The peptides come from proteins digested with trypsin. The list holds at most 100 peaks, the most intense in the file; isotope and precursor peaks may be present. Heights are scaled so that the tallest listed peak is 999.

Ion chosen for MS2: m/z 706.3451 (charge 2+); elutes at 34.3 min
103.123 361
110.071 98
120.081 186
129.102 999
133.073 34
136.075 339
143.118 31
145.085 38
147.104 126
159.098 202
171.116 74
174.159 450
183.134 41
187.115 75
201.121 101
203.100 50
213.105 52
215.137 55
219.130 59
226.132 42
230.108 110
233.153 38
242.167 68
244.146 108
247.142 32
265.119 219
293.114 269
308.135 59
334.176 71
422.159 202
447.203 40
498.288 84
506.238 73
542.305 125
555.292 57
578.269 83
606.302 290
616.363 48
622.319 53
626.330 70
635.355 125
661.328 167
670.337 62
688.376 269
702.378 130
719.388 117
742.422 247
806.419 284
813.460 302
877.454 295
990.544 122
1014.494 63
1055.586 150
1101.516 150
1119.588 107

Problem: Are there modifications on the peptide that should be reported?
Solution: Yes, record oxidation on M10.

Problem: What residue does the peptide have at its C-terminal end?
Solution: That is arginine (R).

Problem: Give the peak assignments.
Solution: y5 (606.302) | y6 +L (719.388) | y7 +S (806.419) | y8 +A (877.454) | y9 +L (990.544) | y10 +E (1119.588) | b2 +YE (293.114) | b3 +E (422.159) | y5-CH4SO (542.305) | y7-CH4SO (742.422) | y8-CH4SO (813.460) | y10-CH4SO (1055.586) | a2 (265.119) | imm Y (136.075)

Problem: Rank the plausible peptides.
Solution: YEELASLGNM[Oxidation]IR, 99%

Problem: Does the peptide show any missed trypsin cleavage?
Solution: No site was missed.

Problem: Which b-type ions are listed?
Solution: b2 and b3.

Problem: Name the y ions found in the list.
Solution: y5, y6, y7, y8, y9 and y10.

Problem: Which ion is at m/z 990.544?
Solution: You are looking at y9 at m/z 990.544, which corresponds to the last 9 residues (LASLGNMIR), charge 1+.